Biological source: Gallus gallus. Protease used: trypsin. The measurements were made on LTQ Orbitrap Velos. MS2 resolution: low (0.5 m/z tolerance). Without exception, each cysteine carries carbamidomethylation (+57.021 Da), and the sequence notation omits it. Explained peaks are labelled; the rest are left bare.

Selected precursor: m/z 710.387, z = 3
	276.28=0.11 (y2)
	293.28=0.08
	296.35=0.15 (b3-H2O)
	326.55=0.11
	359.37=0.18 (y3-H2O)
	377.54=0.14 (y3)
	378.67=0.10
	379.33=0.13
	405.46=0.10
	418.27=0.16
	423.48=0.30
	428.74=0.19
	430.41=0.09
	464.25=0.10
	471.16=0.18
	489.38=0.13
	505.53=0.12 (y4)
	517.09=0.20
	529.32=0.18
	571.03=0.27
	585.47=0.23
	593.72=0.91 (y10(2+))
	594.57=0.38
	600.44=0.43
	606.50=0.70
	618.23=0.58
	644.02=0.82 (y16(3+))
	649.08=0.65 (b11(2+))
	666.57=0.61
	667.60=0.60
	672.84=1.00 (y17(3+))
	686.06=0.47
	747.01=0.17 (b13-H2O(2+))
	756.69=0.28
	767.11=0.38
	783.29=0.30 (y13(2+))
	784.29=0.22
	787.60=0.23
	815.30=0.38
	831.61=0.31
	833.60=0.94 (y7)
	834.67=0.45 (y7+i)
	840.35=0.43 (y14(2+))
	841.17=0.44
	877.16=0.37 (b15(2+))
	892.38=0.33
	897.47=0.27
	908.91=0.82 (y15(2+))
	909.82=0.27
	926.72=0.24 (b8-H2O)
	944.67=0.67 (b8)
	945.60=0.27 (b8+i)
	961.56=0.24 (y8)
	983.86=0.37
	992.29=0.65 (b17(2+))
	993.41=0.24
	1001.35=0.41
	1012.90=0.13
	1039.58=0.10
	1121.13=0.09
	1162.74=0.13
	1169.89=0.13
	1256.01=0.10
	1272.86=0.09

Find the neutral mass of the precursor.
Applying (m/z − 1.00728) × 3 yields 2128.139 Da.

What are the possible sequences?
1. ISLHNHLESHKLTNKTEK (0.99)

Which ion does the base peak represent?
Ion y17(3+) is the peak at m/z 672.84: the last 17 residues (SLHNHLESHKLTNKTEK), charge 3+.

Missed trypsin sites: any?
2 missed, following K11 and K15.

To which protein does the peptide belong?
Zinc finger protein X-linked (ZFX, F1NQX8), residues 458 to 475; number of other genes with the same peptide: 2.

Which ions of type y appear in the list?
y2, y3, y4, y7, y8, y10, y13, y14, y15, y16 and y17.